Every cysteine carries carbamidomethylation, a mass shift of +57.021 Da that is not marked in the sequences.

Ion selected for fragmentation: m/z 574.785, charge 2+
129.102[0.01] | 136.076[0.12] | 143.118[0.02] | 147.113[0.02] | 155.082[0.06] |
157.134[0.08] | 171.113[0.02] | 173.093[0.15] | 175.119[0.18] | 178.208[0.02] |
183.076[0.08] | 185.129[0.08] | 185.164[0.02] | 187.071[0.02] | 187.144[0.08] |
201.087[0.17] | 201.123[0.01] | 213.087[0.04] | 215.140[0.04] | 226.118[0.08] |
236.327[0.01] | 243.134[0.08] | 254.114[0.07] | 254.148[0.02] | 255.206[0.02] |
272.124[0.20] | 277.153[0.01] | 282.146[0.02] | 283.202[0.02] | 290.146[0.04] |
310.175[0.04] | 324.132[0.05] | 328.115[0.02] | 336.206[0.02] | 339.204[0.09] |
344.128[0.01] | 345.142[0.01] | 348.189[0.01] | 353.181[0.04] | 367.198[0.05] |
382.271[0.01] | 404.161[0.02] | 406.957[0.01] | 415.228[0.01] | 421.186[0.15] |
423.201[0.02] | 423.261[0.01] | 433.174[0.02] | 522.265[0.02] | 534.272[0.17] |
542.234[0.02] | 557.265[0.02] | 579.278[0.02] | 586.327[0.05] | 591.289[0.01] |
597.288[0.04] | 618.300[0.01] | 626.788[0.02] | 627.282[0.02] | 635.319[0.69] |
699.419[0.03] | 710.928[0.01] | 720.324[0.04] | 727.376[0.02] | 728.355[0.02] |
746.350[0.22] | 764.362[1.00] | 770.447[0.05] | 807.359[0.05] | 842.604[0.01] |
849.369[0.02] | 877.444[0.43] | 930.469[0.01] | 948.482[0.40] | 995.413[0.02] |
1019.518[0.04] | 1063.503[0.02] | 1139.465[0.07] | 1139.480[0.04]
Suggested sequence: EAALETIMDR
Confidence: 0.99
Other contenders: none
Formula: C47H81N13O18S; Theoretical neutral mass: 1147.5543 Da; Explained intensity: 74%; Bonds covered: 9 of 9; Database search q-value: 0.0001; Stretches of unproven order: none
Peaks accounted for:
- internal AL-CO, 157.134
- a2, 173.093
- y1, 175.119
- b2-H2O, 183.076
- internal AL, 185.129
- internal TI-CO, 187.144
- b2, 201.087
- internal TI, 215.140
- internal LE, 243.134
- b3-H2O, 254.114
- b3, 272.124
- y2, 290.146
- b4-H2O, 367.198
- y3-NH3, 404.161
- y3, 421.186
- y4, 534.272
- b6-H2O, 597.288
- y5, 635.319
- y6-H2O, 746.350
- y6, 764.362
- y7, 877.444
- y8-H2O, 930.469
- y8, 948.482
- y9, 1019.518

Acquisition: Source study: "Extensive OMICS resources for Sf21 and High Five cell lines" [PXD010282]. Species in the dataset: Spodoptera frugiperda and Trichoplusia ni. Conditions of this sample: strain: High Five; material: cells; extract: tryptic peptides, high pH reversed-phase prefractionated; method: MaxQuant Andromeda peak list, HCD FTMS. The enzyme used for digestion was trypsin. Charge deconvolution was applied to those fragments whose charge was readable.